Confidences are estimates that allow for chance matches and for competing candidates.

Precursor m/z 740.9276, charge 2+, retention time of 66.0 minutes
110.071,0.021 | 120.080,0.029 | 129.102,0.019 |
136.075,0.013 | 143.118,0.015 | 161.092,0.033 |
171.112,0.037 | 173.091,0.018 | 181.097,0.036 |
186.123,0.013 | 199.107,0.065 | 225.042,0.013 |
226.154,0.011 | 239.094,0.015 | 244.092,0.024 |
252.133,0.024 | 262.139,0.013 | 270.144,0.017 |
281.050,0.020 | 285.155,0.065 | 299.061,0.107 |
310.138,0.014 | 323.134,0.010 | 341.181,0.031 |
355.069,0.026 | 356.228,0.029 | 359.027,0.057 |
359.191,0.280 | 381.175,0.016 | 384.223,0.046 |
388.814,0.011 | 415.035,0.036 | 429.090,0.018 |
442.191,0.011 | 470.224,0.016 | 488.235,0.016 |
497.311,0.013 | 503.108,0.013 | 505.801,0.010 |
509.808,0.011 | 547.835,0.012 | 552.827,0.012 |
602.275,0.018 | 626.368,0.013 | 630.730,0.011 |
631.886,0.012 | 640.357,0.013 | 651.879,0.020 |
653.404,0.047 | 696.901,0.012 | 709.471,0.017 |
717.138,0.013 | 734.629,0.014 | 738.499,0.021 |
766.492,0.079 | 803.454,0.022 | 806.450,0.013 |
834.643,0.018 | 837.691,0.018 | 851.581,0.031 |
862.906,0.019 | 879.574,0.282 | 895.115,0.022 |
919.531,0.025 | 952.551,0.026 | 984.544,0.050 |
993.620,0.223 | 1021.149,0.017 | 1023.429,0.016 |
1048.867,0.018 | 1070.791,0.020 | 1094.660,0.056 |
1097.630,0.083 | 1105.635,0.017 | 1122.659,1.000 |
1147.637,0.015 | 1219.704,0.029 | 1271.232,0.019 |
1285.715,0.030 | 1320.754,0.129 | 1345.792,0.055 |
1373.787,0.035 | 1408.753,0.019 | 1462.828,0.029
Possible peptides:
1) GLNVLRIINEPTAA (prob. 99%)
Calculated mass: 1479.8409 Da
Precursor error: -0.2 ppm
Matched intensity: 74%
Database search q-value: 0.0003
Measured neutral mass: 1479.841 Da
Residues the ladder does not order: G1-L2
Labelled peaks:
b10 1122.659
b8 879.574
y4 359.191
b9 993.620
b12 1320.754
y10 1097.630
b7 766.492
b3 285.155
int. PT 199.107
a10 1094.660
y9 984.544
b6 653.404
b4 384.223
b2 171.112
int. PT-H2O 181.097
b13-H2O 1373.787
y2 161.092
a8 851.581
y4-H2O 341.181
b11 1219.704
a4 356.228
int. NE 244.092
int. PTA-H2O 252.133
a7 738.499
b12-H2O++ 651.879
int. TA 173.091
y6 602.275
int. PTA 270.144
b10-NH3 1105.635
y5-H2O 470.224
y5 488.235
a2 143.118
y3 262.139
b5 497.311
b10-H2O++ 552.827
int. NEPT 442.191

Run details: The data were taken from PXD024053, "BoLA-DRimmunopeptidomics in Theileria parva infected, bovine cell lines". The sample under study is from Bos taurus. Proteolytic digestion was not part of the sample preparation.